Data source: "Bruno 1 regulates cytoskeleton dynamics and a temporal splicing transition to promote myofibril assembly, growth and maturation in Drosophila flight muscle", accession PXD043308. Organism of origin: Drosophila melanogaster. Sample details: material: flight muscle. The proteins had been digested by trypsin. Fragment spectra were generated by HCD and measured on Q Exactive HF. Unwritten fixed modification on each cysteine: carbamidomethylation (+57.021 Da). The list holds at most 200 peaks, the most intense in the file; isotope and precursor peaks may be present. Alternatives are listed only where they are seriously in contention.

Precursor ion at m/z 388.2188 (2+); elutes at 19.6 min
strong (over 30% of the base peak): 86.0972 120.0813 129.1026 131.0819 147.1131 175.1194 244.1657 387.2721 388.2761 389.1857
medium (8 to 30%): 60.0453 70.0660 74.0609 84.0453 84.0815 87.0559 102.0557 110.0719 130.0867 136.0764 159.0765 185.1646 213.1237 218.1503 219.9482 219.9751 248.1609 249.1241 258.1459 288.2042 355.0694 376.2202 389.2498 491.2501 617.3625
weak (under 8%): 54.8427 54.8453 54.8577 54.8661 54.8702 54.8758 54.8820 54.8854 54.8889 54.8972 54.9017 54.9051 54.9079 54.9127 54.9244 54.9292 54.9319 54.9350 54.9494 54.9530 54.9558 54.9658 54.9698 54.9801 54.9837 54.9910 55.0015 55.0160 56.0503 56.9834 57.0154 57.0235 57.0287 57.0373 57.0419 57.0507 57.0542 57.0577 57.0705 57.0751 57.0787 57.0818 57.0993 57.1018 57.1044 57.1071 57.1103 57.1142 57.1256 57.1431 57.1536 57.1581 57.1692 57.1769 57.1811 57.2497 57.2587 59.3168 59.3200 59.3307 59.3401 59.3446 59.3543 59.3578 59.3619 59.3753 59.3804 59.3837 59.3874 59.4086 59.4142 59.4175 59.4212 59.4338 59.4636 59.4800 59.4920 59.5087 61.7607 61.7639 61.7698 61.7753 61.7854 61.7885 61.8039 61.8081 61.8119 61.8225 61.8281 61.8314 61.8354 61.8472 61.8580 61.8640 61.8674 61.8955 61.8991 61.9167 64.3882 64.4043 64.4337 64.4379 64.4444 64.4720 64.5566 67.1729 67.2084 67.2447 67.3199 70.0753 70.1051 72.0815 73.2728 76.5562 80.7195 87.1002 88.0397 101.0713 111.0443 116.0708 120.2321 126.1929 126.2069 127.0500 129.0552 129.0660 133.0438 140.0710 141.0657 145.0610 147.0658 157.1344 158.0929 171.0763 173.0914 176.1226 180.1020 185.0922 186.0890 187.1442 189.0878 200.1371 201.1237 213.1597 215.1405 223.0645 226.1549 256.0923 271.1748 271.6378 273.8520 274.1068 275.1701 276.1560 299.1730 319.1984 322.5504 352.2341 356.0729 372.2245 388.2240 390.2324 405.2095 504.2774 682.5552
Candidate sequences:
1. SALNAATK 90%
2. SAIGAQTK 5%
Modifications: none; Elemental formula: C32H58N10O12; Matched intensity: 29%; Cleavages seen: 6 of 7; Species: Drosophila melanogaster; Neutral mass: 774.423 Da; Order not shown by the fragments: S1-A2
Matched peaks (first sequence): 86.10 = immonium L/I; 131.08 = a2; 147.11 = y1; 244.17 = a3; 129.10 = y1-H2O; 84.08 = immonium K-NH3; 130.09 = y1-NH3; 159.08 = b2; 60.05 = a1; 74.06 = immonium T; 87.06 = immonium N; 617.36 = y6; 248.16 = y2; 504.28 = y5; 299.17 = int(ALN); 390.23 = y4; 319.20 = y3; 372.22 = y4-H2O; 87.10 = immonium L/I+i; 141.07 = b2-H2O